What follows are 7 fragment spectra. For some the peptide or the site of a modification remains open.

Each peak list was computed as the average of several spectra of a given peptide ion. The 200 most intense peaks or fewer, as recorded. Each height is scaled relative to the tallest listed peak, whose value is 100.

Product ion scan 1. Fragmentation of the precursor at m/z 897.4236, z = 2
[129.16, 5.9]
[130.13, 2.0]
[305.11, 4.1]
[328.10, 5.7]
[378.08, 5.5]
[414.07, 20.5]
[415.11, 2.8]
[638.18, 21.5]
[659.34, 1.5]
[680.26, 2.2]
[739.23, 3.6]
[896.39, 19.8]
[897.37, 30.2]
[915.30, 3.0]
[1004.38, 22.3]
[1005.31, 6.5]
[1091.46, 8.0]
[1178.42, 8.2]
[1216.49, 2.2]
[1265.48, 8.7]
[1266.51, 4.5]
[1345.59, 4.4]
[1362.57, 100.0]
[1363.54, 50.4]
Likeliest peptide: SSASVPSSSPNSEETSLK - 0.90
Assigned peaks:
- 129.16: y1-H2O
- 305.11: a4
- 414.07: b5-H2O
- 1004.38: y9
- 1005.31: y9 isotope
- 1091.46: y10
- 1178.42: y11
- 1265.48: y12
- 1266.51: y12 isotope
- 1345.59: y13-NH3
- 1362.57: y13
- 1363.54: y13 isotope

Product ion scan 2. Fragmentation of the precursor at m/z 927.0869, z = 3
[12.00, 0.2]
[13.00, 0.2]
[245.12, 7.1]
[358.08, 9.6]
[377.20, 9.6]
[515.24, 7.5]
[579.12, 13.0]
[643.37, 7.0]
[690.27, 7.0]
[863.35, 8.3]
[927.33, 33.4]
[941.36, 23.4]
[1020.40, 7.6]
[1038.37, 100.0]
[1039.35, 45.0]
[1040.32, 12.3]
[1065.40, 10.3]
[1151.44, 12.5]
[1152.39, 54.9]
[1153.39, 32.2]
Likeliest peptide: SM(+15.99)QTDKPFLSSTSTVN(+0.98)PSSSSDTTEK - 0.55; or SM(+15.99)Q(+0.98)TDKPFLSSTSTVNPSSSSDTTEK - 0.05
The site of the modification is ambiguous.
Assigned peaks for the first candidate:
- 377.20: y3
- 579.12: b5
- 690.27: b6-NH3
- 863.35: b16-NH3 2+
- 941.36: y9
- 1020.40: y10-H2O
- 1038.37: y10
- 1039.35: y10 isotope
- 1151.44: b10 or b22 2+
- 1153.39: y11

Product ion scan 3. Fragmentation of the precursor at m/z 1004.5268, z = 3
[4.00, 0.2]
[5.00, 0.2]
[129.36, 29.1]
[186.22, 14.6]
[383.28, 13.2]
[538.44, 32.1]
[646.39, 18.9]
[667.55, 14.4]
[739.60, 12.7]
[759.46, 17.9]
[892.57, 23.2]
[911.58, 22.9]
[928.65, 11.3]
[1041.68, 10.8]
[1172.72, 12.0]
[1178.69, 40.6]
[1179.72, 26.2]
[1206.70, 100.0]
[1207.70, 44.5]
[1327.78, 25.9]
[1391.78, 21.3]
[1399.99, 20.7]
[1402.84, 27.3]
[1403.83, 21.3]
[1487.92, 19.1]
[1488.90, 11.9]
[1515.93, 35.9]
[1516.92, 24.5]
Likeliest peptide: RSAEMAFVGSGLPVLPVVEWDGKPIGDGK - 0.60
Assigned peaks:
- 186.22: y2-H2O
- 538.44: b11-H2O 2+ or b16 3+
- 646.39: b6
- 892.57: b8
- 1178.69: a12
- 1206.70: b12
- 1207.70: b12 isotope
- 1399.99: y13
- 1402.84: b14
- 1403.83: b14 isotope
- 1487.92: a15
- 1515.93: b15
- 1516.92: b15 isotope

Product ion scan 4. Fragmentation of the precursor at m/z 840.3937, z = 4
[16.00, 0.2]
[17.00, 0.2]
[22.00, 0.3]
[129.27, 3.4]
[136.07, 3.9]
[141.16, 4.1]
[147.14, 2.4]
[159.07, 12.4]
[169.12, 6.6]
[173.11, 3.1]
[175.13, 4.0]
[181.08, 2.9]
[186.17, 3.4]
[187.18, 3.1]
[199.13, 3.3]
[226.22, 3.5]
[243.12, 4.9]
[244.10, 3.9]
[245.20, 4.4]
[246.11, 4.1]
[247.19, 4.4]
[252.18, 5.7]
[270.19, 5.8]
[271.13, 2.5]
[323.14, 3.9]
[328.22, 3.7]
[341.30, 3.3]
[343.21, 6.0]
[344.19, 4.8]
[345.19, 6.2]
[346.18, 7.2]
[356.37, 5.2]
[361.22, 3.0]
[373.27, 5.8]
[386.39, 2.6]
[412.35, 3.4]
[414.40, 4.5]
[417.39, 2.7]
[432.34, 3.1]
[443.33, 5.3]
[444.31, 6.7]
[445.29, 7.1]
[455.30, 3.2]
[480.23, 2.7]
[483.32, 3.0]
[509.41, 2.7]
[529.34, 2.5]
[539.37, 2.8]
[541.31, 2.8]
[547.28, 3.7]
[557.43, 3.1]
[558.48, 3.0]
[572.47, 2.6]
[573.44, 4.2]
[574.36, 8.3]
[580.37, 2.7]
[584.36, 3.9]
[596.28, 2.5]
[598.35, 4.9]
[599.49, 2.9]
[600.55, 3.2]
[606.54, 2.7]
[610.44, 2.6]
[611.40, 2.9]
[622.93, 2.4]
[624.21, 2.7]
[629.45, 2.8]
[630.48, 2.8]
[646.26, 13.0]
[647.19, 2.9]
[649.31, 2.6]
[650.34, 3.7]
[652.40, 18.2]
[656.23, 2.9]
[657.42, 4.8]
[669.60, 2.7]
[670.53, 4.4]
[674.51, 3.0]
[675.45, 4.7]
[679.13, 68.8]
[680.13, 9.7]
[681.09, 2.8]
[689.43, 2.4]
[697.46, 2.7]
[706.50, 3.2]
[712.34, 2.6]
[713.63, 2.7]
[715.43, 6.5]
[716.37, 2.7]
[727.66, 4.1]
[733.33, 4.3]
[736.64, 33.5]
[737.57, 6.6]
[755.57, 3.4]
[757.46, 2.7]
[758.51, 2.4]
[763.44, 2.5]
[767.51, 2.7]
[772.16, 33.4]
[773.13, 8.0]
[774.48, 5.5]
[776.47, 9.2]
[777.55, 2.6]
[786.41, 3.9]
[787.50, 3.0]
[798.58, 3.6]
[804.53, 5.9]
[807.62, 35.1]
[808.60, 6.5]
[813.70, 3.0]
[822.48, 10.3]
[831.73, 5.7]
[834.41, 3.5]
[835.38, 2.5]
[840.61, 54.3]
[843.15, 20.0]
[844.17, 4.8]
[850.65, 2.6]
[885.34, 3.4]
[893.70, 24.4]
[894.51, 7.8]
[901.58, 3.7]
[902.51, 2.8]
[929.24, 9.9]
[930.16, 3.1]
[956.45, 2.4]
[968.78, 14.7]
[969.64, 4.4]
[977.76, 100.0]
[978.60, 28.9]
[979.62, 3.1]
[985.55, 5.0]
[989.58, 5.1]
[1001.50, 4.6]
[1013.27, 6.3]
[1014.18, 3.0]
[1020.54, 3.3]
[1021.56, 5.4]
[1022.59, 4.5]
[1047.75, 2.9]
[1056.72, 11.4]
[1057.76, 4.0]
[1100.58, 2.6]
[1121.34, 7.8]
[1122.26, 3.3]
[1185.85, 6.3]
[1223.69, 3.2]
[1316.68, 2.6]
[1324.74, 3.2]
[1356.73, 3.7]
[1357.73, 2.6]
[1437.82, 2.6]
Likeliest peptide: SSWADSVANAEESAPATAAAN(+0.98)GSVATHSTSRPTR - 0.99
Assigned peaks:
- 159.07: imm(W)
- 361.22: b3
- 373.27: y3
- 547.28: b5
- 646.26: y20-H2O 3+
- 652.40: y20 3+
- 679.13: y13 2+
- 733.33: b7
- 736.64: y14 2+
- 772.16: y15 2+
- 776.47: a8
- 807.62: y16 2+
- 843.15: y17 2+
- 893.70: y18 2+
- 929.24: y19 2+
- 968.78: y20-H2O 2+
- 977.76: y20 2+
- 989.58: b10
- 1056.72: y22 2+
- 1356.73: y13
- 1357.73: y13 isotope

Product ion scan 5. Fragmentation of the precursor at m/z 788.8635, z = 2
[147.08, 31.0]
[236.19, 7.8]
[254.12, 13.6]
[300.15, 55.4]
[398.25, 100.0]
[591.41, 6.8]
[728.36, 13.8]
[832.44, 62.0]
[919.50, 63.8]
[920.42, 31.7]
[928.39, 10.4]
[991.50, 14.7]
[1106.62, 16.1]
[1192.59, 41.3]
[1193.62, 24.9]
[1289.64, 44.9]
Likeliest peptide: SSLPSDASSGGNGGQQK - 0.90
Assigned peaks:
- 147.08: y1 or a2
- 728.36: y8-NH3
- 832.44: y9
- 919.50: y10
- 920.42: y10 isotope
- 928.39: b11-H2O
- 1192.59: y13
- 1193.62: y13 isotope
- 1289.64: y14

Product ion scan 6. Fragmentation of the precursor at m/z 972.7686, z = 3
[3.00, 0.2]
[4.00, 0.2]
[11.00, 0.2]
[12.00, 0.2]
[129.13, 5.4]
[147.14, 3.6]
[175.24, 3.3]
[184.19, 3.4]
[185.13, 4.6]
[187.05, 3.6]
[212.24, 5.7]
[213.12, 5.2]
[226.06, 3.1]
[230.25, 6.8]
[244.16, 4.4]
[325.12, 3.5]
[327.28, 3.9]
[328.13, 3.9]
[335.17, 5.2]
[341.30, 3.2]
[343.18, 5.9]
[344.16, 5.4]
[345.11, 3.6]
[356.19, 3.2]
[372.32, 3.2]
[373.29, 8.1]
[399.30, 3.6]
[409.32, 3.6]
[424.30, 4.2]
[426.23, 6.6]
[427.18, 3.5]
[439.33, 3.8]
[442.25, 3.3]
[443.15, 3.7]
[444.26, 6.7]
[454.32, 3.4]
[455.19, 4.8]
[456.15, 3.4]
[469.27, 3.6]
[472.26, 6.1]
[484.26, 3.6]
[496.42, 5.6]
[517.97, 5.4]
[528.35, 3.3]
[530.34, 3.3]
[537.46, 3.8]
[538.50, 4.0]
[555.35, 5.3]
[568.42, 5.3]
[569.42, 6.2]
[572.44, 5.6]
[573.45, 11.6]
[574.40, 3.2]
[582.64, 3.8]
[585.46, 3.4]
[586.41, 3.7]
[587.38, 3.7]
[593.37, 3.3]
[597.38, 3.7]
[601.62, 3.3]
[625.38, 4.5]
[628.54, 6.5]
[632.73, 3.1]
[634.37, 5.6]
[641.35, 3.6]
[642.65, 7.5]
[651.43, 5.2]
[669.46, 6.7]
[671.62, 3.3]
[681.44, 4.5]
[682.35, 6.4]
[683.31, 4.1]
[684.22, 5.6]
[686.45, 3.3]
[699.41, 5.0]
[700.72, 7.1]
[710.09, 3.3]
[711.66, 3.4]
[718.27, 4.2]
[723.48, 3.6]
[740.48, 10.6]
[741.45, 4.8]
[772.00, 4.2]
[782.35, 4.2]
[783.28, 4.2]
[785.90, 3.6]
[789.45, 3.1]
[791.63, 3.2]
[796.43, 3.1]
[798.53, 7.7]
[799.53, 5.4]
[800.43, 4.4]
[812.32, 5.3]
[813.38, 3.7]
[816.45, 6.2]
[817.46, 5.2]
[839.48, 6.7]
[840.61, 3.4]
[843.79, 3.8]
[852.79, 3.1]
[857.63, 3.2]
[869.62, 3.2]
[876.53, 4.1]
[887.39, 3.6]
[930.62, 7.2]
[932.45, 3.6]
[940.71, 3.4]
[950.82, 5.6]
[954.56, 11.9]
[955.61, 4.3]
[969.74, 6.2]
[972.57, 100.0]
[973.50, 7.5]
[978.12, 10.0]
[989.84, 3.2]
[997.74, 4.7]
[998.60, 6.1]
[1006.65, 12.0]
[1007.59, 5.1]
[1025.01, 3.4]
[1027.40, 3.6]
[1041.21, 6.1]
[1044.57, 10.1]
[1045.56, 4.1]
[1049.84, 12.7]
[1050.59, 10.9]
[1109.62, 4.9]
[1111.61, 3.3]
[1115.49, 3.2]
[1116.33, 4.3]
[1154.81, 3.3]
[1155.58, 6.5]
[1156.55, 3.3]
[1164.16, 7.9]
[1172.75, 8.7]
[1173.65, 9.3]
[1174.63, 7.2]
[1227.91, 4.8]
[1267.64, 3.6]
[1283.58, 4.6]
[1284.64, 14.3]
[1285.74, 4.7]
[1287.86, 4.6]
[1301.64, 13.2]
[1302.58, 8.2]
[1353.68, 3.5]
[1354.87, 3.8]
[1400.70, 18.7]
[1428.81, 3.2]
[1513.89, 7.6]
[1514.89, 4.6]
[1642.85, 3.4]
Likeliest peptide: VDQTQNMSGPN(+0.98)TEIVQENNNETHTSK - 0.60; or VDQTQN(+0.98)MSGPNTEIVQENNNETHTSK - 0.30; or VDQTQ(+0.98)NMSGPNTEIVQENNNETHTSK - 0.05
The site of the modification is ambiguous.
Assigned peaks for the first candidate:
- 147.14: y1
- 343.18: b3
- 444.26: b4
- 454.32: y4-H2O
- 472.26: y4
- 572.44: b5
- 573.45: y5
- 574.40: y5 isotope
- 651.43: y11 2+
- 669.46: b6-NH3
- 686.45: b6
- 789.45: a7
- 816.45: y7
- 876.53: a8
- 930.62: y8
- 1044.57: y9
- 1045.56: y9 isotope
- 1116.33: y20 2+
- 1155.58: b11-H2O
- 1172.75: b21 2+
- 1173.65: y10 or b11
- 1287.86: y23 2+
- 1301.64: y11
- 1302.58: y11 isotope
- 1400.70: y12
- 1513.89: y13
- 1514.89: y13 isotope
- 1642.85: y14

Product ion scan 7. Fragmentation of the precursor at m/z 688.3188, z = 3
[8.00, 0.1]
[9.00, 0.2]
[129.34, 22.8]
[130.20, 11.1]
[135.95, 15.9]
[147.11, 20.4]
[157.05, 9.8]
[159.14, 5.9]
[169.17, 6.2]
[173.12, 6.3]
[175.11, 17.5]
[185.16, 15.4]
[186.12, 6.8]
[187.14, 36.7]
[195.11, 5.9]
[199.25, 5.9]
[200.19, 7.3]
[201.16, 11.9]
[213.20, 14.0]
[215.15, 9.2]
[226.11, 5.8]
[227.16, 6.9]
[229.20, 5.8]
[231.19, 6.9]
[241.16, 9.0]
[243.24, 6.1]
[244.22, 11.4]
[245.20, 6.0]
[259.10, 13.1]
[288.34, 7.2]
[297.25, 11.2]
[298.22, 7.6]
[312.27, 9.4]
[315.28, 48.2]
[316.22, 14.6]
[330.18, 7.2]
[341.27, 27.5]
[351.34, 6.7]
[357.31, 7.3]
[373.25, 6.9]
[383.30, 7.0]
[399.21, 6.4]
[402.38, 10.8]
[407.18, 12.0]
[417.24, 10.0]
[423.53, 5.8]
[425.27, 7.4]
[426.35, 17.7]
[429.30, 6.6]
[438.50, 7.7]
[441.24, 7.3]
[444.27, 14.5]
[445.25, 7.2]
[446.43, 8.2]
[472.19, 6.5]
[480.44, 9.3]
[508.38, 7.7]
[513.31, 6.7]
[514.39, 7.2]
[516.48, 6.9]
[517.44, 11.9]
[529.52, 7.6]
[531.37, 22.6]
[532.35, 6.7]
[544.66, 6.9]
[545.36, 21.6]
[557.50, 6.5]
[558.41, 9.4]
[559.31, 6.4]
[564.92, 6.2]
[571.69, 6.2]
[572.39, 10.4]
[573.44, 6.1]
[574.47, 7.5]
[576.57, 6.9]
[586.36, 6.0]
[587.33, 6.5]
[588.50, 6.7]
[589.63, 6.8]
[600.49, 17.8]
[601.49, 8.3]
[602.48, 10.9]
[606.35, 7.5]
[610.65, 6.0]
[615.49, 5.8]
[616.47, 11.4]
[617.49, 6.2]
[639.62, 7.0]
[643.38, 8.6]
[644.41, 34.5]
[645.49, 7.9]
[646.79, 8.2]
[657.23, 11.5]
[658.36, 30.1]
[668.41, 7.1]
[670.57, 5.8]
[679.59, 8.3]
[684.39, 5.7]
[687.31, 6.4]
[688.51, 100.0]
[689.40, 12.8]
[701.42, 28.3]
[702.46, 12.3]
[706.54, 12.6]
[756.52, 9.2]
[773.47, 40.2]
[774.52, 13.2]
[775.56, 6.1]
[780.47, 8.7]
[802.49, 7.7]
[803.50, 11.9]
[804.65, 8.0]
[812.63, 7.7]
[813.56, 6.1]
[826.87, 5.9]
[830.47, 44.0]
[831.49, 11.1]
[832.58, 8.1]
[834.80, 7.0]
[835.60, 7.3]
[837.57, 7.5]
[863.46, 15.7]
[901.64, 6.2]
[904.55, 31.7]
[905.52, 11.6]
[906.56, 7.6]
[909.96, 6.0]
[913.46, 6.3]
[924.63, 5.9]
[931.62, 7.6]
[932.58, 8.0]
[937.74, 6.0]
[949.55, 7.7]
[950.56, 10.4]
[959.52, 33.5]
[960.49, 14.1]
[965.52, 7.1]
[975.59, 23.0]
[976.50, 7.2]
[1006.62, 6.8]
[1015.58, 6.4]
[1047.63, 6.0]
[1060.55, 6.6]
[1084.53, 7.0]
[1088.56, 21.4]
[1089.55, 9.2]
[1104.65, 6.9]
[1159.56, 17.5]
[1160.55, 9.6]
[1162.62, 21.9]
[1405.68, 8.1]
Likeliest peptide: RMENLGEEEAMDLTEPAK - 0.99
Assigned peaks:
- 147.11: y1
- 201.16: y2-NH3
- 297.25: y3-H2O
- 315.28: y3
- 351.34: b6 2+
- 399.21: b3-H2O
- 417.24: b3
- 426.35: y4-H2O
- 444.27: y4
- 480.44: b8 2+
- 513.31: b4-H2O
- 531.37: b4
- 532.35: b4 isotope
- 545.36: y5
- 644.41: b5
- 645.49: b5 isotope
- 658.36: y6
- 684.39: b6-NH3
- 701.42: b6
- 702.46: b6 isotope
- 773.47: y7
- 774.52: y7 isotope
- 830.47: b7
- 831.49: b7 isotope
- 904.55: y8
- 905.52: y8 isotope
- 959.52: b8
- 960.49: b8 isotope
- 975.59: y9
- 976.50: y9 isotope
- 1088.56: b9
- 1089.55: b9 isotope
- 1104.65: y10
- 1159.56: b10
- 1160.55: b10 isotope
- 1405.68: b12

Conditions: Source organism: Zea mays. The fragmentation method was HCD. Fragment m/z values are accurate only to about 0.5.